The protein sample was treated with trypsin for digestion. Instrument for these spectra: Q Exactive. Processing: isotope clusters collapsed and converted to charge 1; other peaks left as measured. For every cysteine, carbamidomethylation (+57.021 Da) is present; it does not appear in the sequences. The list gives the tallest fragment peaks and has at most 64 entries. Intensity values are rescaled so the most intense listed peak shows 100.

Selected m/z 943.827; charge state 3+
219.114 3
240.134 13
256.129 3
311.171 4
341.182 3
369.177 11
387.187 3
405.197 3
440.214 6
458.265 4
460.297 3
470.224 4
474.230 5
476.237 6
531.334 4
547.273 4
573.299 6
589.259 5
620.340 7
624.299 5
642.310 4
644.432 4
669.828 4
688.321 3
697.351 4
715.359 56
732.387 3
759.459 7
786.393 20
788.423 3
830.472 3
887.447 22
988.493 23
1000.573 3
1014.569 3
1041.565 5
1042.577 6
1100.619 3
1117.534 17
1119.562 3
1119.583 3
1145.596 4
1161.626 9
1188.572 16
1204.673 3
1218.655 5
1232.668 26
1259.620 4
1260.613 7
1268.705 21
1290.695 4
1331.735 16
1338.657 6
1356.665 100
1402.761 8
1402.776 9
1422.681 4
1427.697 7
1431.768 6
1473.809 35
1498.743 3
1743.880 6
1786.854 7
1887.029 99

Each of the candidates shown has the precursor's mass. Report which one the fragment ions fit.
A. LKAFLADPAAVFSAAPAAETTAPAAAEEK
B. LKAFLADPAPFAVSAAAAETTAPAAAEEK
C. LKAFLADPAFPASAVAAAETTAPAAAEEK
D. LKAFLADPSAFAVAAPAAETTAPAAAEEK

D - LKAFLADPSAFAVAAPAAETTAPAAAEEK.

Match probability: 99%
Marked peaks:
mz,ion
219.11,internal-AF
240.13,internal-AAP
256.13,internal-PSA
311.17,internal-AAPA
341.18,internal-TAPA
369.18,internal-PAAE
387.19,y3-H2O
405.20,y3
440.21,internal-PAAAE
460.30,b4
470.22,internal-PAAET
476.24,y4
547.27,y5
573.30,internal-PSAFAV
669.83,y14-H2O²⁺
697.35,y7-H2O
715.36,y7
786.39,y8
887.45,y9
988.49,y10
1014.57,b10
1117.53,y11
1161.63,b11
1188.57,y12
1204.67,a12
1232.67,b12
1259.62,y13
1331.74,b13
1338.66,y14-H2O
1356.67,y14
1402.78,b14
1427.70,y15
1473.81,b15
1498.74,y16